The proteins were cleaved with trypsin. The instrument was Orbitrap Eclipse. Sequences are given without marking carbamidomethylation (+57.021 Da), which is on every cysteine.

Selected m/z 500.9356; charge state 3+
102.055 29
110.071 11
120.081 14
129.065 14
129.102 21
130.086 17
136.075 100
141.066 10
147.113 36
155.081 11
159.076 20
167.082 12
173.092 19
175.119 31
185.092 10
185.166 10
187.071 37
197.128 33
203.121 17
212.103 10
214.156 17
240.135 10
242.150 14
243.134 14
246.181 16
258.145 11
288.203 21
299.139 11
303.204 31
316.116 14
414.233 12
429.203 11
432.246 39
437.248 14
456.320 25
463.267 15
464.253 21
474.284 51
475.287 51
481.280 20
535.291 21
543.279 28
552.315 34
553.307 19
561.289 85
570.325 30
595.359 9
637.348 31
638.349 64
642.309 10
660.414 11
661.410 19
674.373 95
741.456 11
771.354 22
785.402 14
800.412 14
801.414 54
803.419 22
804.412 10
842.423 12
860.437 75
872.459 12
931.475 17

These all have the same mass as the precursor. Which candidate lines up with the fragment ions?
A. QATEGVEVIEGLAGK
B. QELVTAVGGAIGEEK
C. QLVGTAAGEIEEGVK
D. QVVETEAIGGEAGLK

Answer: C
b and y ions matched: 1 for A, 1 for B, 11 for C and 2 for D.

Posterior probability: 0.99
Fragment annotation: y1 +K = 147.11 | y2 +V = 246.18 | y3 +G = 303.20 | y4 +E = 432.25 | y5 +E = 561.29 | y6 +I = 674.37 | y7 +E = 803.42 | y8 +G = 860.44 | y9 +A = 931.48 | b2 +QL = 242.15 | b6 = 570.33 | y1-H2O = 129.10 | y1-NH3 = 130.09 | y4-H2O = 414.23 | y5-H2O = 543.28 | y7-H2O = 785.40 | y8-H2O = 842.42 | b5-H2O = 481.28 | b6-H2O = 552.32 | a2 = 214.16 | int(VGT-H2O) = 240.14 | int(VGT) = 258.15 | int(EEG) = 316.12 | imm(E) = 102.06